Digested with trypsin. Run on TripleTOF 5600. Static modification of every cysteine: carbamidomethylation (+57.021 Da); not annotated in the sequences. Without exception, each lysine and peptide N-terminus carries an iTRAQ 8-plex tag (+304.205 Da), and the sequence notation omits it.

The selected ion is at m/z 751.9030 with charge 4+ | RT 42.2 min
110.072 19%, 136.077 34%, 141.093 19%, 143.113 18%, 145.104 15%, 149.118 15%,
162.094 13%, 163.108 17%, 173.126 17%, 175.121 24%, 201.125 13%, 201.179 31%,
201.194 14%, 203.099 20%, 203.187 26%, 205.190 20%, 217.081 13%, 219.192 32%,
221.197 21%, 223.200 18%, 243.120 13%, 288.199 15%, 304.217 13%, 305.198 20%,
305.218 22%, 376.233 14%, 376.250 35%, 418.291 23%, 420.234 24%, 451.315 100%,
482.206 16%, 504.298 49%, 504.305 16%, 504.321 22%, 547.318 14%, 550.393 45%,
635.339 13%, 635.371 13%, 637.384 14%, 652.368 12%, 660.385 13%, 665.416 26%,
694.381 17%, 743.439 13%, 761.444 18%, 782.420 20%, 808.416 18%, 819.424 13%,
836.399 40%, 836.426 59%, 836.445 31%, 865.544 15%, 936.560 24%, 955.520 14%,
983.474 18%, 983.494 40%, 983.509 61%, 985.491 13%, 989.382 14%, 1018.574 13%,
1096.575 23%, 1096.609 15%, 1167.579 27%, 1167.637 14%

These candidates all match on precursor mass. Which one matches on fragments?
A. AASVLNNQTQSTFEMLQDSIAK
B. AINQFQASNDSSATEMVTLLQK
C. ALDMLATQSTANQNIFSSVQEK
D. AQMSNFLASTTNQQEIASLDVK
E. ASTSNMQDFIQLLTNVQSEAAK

D, sequence AQMSNFLASTTNQQEIASLDVK.

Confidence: 0.99
Assignments: 451.315 is y1 | 836.426 is b5 | 550.393 is y2 | 983.494 is b6 | 376.250 is b1 | 665.416 is y3 | 936.560 is y6 | 1096.575 is b7 | 504.305 is b2 | 865.544 is y5 | 635.339 is b3